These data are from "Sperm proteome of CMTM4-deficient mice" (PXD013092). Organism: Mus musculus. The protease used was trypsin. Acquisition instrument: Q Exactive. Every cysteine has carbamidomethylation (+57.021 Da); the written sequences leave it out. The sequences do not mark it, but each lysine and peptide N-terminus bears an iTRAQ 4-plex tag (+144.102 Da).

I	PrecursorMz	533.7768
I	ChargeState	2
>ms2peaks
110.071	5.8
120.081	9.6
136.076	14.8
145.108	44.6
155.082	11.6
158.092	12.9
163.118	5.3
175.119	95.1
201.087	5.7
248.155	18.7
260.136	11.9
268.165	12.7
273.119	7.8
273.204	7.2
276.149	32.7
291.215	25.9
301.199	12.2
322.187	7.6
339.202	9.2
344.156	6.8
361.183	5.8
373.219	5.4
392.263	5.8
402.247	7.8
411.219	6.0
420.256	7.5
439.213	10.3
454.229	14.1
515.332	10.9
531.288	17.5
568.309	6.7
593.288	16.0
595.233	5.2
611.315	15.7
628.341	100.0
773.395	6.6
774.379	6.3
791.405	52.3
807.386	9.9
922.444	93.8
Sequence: MYPGIADR (prob. 0.50) / MYPGLADR (prob. 0.50)
These differ only by I and L, which have the same mass.
Measured neutral mass: 1065.539 Da
Fragment matches, assuming the first:
628.34  y6
175.12  y1
791.41  y7
145.11  intact tag
276.15  b1
248.16  a1
531.29  y5
593.29  b4
611.32  y6-17
136.08  imm Y
454.23  PGIAD internal
158.09  y1-17
268.17  PGI internal
155.08  PG internal
439.21  b2
339.20  PGIA internal
273.12  y2-17
344.16  y3-17
773.40  y7-18
774.38  y7-17
411.22  a2
361.18  y3